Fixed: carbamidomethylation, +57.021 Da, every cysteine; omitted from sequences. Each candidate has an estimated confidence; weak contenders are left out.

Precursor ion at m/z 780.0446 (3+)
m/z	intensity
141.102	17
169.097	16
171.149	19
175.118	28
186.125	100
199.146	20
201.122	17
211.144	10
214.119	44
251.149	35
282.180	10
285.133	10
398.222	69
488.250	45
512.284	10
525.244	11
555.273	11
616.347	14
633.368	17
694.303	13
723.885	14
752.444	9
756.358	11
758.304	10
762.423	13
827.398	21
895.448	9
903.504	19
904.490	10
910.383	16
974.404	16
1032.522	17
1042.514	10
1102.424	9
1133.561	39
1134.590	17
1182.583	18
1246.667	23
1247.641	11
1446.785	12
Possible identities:
  TEGPAVGPLISTLQSEGYM[Oxidation]SER 0.60
Precursor neutral mass: 2337.112 Da
Interpreted peaks: y1 = 175.118, b6 = 555.273, y6 = 758.304, y8 = 974.404

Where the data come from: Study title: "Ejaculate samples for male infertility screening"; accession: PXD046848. The sample originates from Homo sapiens. Sample conditions: material: spermatozoa; clinical group: healthy normozoospermic fertile. Peptides were generated by digestion with trypsin. Spectra from Q Exactive HF.